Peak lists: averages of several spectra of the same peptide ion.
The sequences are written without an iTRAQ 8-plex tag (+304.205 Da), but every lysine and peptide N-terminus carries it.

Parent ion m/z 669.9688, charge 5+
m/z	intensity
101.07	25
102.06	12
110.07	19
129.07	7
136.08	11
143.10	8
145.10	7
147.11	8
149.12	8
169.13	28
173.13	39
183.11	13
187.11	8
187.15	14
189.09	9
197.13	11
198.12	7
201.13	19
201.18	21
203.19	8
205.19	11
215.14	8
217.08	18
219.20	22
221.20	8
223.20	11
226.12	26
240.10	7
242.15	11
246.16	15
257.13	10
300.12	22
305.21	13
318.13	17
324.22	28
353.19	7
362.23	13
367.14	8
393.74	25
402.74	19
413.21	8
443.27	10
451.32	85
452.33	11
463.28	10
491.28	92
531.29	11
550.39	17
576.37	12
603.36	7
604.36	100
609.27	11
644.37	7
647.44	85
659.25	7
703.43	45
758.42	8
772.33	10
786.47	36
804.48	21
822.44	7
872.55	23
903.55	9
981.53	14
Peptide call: GELVTVSETLQQILENHDYPQPVK (0.99)
Modified residues: only the fixed ones
Theoretical neutral mass: 3344.8077 Da
Matched intensity: 76%
Organism: Escherichia coli
Annotated peaks: 604.36 -> b3; 491.28 -> b2; 451.32 -> y1; 647.44 -> y3; 703.43 -> b4; 173.13 -> VT-CO internal; 786.47 -> b5-H2O; 169.13 -> PV-CO internal; 324.22 -> y3 2+; 226.12 -> PQ internal; 101.07 -> immonium Q; 872.55 -> y5; 300.12 -> SET-H2O internal; 804.48 -> b5; 201.13 -> VT internal; 110.07 -> immonium H; 217.08 -> SE internal; 550.39 -> y2; 318.13 -> SET internal; 187.15 -> TL-CO internal; 183.11 -> VT-H2O internal; 362.23 -> b1; 305.21 -> tag ion; 102.06 -> immonium E; 576.37 -> a3; 136.08 -> immonium Y; 242.15 -> LQ internal; 197.13 -> PV internal; 463.28 -> a2; 257.13 -> QQ internal; 903.55 -> b6; 189.09 -> SE-CO internal; 215.14 -> TL internal; 187.11 -> VS internal; 367.14 -> NHD internal; 198.12 -> PQ-CO internal; 822.44 -> y11 2+

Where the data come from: Organism: Escherichia coli. The data were collected using HCD fragmentation.